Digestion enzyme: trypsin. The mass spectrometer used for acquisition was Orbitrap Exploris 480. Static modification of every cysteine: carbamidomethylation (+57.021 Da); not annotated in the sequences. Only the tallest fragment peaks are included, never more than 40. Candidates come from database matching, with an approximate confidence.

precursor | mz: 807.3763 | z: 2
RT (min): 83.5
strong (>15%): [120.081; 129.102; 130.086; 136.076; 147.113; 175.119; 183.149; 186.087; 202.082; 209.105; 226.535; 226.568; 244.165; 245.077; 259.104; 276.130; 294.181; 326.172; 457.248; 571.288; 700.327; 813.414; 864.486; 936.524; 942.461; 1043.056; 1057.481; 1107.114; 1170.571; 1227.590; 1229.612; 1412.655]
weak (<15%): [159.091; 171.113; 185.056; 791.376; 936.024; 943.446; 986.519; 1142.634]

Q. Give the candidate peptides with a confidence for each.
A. SNGQGLDQ[+0.9840]LENYFK (prob. 99%)

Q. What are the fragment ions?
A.
  120.081 immonium F
  129.102 y1-H2O
  130.086 y1-NH3
  136.076 immonium Y
  147.113 y1
  171.113 int(GL)
  185.056 b2-NH3
  186.087 int(GQ)
  202.082 b2
  245.077 int(DQ[+0.9840])
  259.104 b3
  294.181 y2
  457.248 y3
  571.288 y4
  700.327 y5
  813.414 y6
  942.461 y7
  1057.481 y8
  1170.571 y9
  1227.590 y10
  1412.655 y12